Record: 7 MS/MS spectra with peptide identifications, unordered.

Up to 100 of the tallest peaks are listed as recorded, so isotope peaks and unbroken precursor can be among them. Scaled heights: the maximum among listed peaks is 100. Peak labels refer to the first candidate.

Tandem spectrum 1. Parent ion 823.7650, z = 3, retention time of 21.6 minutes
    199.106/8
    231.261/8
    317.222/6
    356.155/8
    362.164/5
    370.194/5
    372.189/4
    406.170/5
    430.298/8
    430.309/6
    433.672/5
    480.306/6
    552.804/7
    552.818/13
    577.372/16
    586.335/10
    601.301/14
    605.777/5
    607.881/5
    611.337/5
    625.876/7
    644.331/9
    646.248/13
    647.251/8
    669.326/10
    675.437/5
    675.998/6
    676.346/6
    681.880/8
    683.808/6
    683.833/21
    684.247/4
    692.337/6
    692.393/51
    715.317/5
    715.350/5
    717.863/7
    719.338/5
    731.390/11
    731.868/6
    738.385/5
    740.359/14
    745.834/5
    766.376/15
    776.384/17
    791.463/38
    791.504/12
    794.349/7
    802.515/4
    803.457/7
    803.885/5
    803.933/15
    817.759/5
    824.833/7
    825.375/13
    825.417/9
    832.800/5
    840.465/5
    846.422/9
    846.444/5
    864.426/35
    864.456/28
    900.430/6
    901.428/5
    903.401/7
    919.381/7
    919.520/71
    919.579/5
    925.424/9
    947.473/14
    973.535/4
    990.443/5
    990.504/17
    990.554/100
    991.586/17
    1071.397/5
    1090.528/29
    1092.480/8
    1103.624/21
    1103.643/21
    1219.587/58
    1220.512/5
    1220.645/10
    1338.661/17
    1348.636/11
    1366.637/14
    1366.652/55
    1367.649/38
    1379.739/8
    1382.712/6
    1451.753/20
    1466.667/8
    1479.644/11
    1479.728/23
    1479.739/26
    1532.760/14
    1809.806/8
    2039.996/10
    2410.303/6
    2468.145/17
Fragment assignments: 317.222 (y3 +LGK) | 430.298 (y4 +L) | 577.372 (y5 +F) | 692.393 (y6 +D) | 791.463 (y7 +V) | 919.520 (y8 +Q) | 990.554 (y9 +A) | 1103.643 (y10 +L) | 1379.739 (y12 +EF) | 864.456 (b8) | 1090.528 (b10 +PE) | 1219.587 (b11 +E) | 1366.652 (b12 +F) | 683.833 (b12^2) | 1479.739 (b13 +L) | 740.359 (b13^2) | 2039.996 (b18) | 973.535 (y9-17) | 681.880 (y12-17^2) | 846.444 (b8-18) | 601.301 (b11-18^2) | 1348.636 (b12-18) | 731.868 (b13-17^2) | 1532.760 (b14-18) | 1338.661 (a12) | 817.759 (prec-18^3) | 1367.649 (b12 M+1)
Top candidate: KTITEFGSPEEFLAQVDFLLGK [0.99]

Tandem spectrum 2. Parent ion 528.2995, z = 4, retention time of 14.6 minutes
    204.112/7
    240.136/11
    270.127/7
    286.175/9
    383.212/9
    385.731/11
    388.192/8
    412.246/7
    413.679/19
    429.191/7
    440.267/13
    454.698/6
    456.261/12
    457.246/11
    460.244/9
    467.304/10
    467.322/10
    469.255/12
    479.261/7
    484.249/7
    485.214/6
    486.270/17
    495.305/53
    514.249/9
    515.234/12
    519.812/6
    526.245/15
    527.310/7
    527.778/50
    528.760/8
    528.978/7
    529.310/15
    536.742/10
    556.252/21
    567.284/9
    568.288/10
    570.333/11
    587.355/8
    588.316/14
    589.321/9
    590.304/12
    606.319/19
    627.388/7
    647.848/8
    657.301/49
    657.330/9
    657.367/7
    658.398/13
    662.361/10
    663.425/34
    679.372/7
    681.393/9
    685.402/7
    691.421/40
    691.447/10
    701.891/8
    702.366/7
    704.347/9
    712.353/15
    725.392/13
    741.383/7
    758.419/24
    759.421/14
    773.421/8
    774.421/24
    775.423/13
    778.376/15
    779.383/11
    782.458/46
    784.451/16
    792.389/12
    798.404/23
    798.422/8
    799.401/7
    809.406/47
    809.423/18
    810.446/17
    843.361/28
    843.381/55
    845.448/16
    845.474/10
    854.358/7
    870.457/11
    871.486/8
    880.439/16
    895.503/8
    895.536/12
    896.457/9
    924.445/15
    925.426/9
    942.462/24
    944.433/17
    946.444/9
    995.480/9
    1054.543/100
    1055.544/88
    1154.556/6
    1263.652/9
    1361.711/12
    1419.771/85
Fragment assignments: 440.267 (y4) | 681.393 (y6 +QL) | 782.458 (y7 +T) | 895.536 (y8 +I) | 1419.771 (y14) | 495.305 (b5) | 691.421 (b7 +PV) | 383.212 (y7-17^2) | 385.731 (b8-18^2)
Top candidate: AGRPIPVPGAGNQITQLGHVK [0.90]

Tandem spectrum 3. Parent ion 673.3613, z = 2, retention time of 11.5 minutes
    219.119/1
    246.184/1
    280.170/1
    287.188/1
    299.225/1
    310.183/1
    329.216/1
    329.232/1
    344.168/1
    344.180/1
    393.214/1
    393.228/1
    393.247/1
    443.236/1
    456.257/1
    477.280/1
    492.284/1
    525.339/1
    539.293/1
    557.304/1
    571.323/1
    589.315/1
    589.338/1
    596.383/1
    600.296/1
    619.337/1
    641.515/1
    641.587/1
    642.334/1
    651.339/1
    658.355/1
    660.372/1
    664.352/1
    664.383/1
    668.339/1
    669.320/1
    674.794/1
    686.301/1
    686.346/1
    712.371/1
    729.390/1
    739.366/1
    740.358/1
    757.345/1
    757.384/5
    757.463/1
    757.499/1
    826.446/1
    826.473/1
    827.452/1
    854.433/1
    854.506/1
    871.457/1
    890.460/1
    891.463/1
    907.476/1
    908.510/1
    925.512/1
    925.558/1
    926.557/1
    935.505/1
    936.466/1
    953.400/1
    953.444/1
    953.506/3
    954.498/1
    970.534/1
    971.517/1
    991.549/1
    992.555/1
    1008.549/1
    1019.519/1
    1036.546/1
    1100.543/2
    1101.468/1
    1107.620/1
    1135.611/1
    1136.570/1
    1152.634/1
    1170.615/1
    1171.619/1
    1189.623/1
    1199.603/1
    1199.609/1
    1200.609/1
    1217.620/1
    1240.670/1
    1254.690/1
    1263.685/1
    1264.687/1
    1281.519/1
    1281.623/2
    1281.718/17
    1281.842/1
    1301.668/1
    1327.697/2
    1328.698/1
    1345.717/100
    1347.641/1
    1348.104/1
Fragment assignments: 246.184 (y2 +VK) | 393.214 (y3 +M[+15.9949]) | 492.284 (y4 +V) | 589.338 (y5 +P) | 660.372 (y6 +A) | 890.460 (y8 +TE) | 1019.519 (y9 +E) | 1189.623 (y11 +AV) | 456.257 (b4) | 557.304 (b5 +T) | 686.346 (b6 +E) | 757.384 (b7 +A) | 854.433 (b8 +P) | 953.506 (b9 +V) | 1100.543 (b10 +M[+15.9949]) | 1199.609 (b11 +V) | 600.296 (b11^2) | 329.216 (y3-64) | 525.339 (y5-64) | 1171.619 (y11-18) | 310.183 (b3-17) | 539.293 (b5-18) | 668.339 (b6-18) | 669.320 (b6-17) | 739.366 (b7-18) | 740.358 (b7-17) | 935.505 (b9-18) | 936.466 (b9-17) | 1036.546 (b10-64) | 1135.611 (b11-64) | 658.355 (a6) | 729.390 (a7) | 826.446 (a8) | 925.512 (a9) | 664.352 (prec-18^2) | 1345.717 (prec) | 827.452 (a8 M+1) | 891.463 (y8 M+1)
Top candidate: RAVETEAPVM[+15.9949]VK [0.90]

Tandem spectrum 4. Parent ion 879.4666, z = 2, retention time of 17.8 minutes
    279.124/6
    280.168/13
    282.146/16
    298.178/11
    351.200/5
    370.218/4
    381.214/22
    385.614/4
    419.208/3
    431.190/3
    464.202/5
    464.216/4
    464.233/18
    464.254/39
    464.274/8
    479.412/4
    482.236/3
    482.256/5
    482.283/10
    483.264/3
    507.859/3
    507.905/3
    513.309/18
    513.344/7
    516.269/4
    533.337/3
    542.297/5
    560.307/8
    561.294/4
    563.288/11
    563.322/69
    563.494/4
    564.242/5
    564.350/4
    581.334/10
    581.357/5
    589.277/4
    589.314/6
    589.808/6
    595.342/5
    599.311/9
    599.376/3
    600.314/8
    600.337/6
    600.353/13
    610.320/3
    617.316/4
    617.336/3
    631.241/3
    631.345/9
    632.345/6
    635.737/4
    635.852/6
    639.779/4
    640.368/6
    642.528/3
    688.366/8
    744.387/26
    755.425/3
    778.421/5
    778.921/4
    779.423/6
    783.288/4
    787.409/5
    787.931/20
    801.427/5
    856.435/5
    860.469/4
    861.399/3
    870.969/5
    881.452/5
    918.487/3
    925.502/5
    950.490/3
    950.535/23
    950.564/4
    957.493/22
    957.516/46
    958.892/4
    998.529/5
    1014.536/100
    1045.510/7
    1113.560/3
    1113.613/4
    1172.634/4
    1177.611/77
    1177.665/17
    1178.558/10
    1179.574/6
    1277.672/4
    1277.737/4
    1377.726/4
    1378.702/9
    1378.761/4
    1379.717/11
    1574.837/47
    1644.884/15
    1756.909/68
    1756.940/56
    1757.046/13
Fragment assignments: 513.309 (y5) | 600.353 (y6 +S) | 860.469 (y8 +M[+15.9949]I) | 957.516 (y9 +P) | 1014.536 (y10 +G) | 1177.611 (y11 +Y) | 589.314 (y11^2) | 1377.726 (y13 +TV) | 787.409 (y15^2 +PV) | 1644.884 (y16 +A) | 282.146 (b3 +[+42.0106]-AAP) | 381.214 (b4 +V) | 482.256 (b5 +T) | 581.334 (b6 +V) | 744.387 (b7 +Y) | 801.427 (b8 +G) | 1045.510 (b10 +PM[+15.9949]) | 1113.613 (y11-64) | 755.425 (y15-64^2) | 778.421 (y15-18^2) | 464.254 (b5-18) | 563.322 (b6-18) | 870.969 (prec-17^2) | 280.168 (internal PVT-18) | 298.178 (internal PVT) | 560.307 (internal PVTVY) | 617.336 (internal PVTVYG) | 778.921 (y15-18^2 M+1) | 779.423 (y15-18^2 M+2)
Top candidate: [+42.0106]-AAPVTVYGPM[+15.9949]ISPAVAR [0.99]

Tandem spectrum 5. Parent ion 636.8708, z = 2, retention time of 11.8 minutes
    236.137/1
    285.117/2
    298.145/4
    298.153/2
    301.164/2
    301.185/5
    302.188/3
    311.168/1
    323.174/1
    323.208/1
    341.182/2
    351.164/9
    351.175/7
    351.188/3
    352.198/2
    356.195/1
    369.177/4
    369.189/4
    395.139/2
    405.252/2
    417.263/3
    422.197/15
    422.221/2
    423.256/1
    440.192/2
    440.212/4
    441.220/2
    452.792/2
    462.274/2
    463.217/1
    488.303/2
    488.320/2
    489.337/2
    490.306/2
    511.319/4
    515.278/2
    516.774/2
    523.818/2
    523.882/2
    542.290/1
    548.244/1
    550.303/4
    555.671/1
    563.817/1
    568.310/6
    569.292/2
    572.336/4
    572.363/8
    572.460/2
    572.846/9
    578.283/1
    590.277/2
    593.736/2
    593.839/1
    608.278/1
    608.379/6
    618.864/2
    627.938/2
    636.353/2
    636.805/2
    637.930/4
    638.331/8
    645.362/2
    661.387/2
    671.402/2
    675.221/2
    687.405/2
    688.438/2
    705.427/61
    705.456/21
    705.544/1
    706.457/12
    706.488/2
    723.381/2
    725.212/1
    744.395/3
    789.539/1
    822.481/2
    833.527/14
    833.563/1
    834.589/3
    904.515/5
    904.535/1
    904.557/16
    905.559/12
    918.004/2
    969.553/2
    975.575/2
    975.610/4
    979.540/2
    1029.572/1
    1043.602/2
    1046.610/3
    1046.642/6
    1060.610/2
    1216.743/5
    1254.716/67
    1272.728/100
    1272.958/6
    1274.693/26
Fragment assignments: 301.185 (y3 +GPK) | 511.319 (y5 +PI) | 608.379 (y6 +P) | 705.427 (y7 +P) | 833.527 (y8 +K) | 417.263 (y8^2) | 904.557 (y9 +A) | 452.792 (y9^2) | 975.610 (y10 +A) | 488.303 (y10^2) | 1046.642 (y11 +A) | 523.818 (y11^2) | 572.336 (y12^2 +P) | 298.145 (b3 +EPA) | 369.177 (b4 +A) | 440.212 (b5 +A) | 568.310 (b6 +K) | 1029.572 (b11) | 563.817 (b12^2 +P) | 351.164 (b4-18) | 422.197 (b5-18) | 550.303 (b6-18) | 744.395 (b8-18) | 341.182 (a4) | 1272.728 (prec) | 323.208 (internal KPP) | 405.252 (internal PPPI) | 462.274 (internal PPPIG) | 441.220 (b5 M+1) | 905.559 (y9 M+1)
Top candidate: EPAAAKPPPIGPK [0.99]

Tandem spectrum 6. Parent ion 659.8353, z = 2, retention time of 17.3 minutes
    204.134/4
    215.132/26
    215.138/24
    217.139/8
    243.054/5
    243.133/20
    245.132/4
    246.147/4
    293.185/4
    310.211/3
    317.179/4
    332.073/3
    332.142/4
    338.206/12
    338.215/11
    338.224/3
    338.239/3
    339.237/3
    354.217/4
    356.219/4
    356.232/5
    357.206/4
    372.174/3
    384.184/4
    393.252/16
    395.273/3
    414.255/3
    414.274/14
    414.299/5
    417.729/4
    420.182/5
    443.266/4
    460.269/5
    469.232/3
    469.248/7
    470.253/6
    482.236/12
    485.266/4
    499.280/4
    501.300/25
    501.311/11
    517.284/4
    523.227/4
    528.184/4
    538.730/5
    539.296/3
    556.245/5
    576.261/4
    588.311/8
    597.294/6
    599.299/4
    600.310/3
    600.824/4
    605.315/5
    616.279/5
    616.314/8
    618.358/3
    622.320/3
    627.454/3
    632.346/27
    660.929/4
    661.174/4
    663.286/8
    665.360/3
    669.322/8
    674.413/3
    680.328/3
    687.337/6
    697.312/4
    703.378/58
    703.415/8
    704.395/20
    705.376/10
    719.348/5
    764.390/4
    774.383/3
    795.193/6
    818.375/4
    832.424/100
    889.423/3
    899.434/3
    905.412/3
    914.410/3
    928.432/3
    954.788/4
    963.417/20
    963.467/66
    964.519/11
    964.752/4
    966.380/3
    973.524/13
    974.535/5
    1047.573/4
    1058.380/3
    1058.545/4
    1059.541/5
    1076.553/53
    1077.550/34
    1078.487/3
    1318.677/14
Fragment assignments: 204.134 (y2 +GK) | 414.274 (y4 +PL) | 501.300 (y5 +S) | 632.346 (y6 +M) | 703.378 (y7 +A) | 832.424 (y8 +E) | 963.467 (y9 +M) | 482.236 (y9^2) | 1076.553 (y10 +L) | 243.133 (b2 +EL) | 356.219 (b3 +L) | 687.337 (b6 +MEA) | 818.375 (b7 +M) | 905.412 (b8 +S) | 1058.545 (y10-18) | 1059.541 (y10-17) | 338.206 (b3-18) | 469.248 (b4-18) | 669.322 (b6-18) | 215.138 (a2) | 1318.677 (prec) | 217.139 (internal LM-28) | 245.132 (internal LM) | 1077.550 (y10 M+1)
Top candidate: ELLMEAMSPLGK [0.99]

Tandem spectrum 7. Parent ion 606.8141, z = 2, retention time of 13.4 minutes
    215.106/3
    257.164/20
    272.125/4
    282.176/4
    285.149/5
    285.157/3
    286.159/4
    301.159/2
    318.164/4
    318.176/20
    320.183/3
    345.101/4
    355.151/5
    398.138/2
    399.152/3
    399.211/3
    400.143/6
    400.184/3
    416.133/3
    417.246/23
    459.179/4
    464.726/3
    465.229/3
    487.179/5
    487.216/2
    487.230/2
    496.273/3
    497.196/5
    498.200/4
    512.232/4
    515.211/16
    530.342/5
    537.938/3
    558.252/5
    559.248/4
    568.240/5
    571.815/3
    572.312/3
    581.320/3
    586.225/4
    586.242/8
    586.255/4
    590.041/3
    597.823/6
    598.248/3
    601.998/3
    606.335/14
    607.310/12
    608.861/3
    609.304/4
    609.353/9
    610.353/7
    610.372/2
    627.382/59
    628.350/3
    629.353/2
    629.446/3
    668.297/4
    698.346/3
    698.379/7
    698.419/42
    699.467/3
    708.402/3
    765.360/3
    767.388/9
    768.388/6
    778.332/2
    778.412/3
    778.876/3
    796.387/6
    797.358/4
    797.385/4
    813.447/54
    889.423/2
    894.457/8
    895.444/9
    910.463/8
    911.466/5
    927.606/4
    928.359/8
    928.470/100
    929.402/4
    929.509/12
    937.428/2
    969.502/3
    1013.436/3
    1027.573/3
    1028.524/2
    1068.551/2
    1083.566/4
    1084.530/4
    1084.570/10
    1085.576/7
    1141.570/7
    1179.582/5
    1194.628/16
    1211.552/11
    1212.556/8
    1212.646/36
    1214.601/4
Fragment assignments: 318.176 (y3 +GNK) | 417.246 (y4 +V) | 627.382 (y6 +PL) | 698.419 (y7 +A) | 813.447 (y8 +D) | 928.470 (y9 +D) | 1084.570 (y11 +GV) | 1141.570 (y12 +G) | 285.157 (b4) | 400.184 (b5 +D) | 515.211 (b6 +D) | 586.242 (b7 +A) | 796.387 (b9 +PL) | 895.444 (b10 +V) | 910.463 (y9-18) | 497.196 (b6-18) | 568.240 (b7-18) | 487.216 (a6) | 558.252 (a7) | 768.388 (a9) | 272.125 (internal GVD) | 399.152 (internal DDAP) | 797.385 (b9 M+1) | 911.466 (y9-18 M+1) | 1085.576 (y11 M+1)
Top candidate: AGGVDDAPLVGNK [0.99]

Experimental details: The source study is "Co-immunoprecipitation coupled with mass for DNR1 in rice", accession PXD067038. The sample originates from Oryza sativa. Experimental condition: strain: Zhonghua 11; genotype: pAct::DNR1-Flag transgenic; treatment: anti-Flag co-immunoprecipitation of DNR1-Flag; extract: anti-Flag immunoprecipitate, gel band. Protease: trypsin. Instrument = autoflex; fragmentation = CID.